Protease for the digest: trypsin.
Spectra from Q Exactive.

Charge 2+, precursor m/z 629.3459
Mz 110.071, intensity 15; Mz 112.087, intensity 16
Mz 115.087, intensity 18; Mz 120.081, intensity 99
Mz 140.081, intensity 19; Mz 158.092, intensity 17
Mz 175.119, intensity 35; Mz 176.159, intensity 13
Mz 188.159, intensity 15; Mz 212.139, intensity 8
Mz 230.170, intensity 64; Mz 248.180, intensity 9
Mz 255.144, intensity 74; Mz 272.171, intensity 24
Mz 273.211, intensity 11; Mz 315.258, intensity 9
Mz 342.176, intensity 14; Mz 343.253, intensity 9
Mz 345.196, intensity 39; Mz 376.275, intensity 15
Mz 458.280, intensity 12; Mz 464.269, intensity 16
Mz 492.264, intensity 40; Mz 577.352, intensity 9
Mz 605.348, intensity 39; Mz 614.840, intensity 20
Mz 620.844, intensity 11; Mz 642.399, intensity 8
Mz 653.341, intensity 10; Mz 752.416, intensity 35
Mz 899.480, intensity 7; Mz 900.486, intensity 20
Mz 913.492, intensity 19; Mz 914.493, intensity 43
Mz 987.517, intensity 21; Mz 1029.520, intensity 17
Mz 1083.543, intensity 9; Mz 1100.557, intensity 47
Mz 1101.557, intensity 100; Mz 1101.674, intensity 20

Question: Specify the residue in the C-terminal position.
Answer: Arginine [R].

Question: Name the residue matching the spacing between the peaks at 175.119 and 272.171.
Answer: Subtraction gives 97.052, which matches the residue mass of proline (P) (97.053).

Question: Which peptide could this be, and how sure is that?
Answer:
  [+229.1629]-DFIFFSPR: 0.99

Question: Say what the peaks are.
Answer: 120.081 (imm(F)), 255.144 (y2-17), 230.170 (tag ion), 492.264 (b2), 345.196 (b1), 605.348 (b3), 175.119 (y1), 752.416 (b4), 272.171 (y2), 913.492 (y7), 158.092 (y1-17), 464.269 (a2), 112.087 (imm(R-17)), 342.176 (y3-17), 653.341 (y5), 577.352 (a3), 899.480 (b5)

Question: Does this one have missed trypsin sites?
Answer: Zero.

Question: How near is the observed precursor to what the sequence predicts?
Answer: The deviation from the calculated m/z of 629.3451 is +1.3 ppm.

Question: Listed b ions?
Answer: b1, b2, b3, b4 and b5.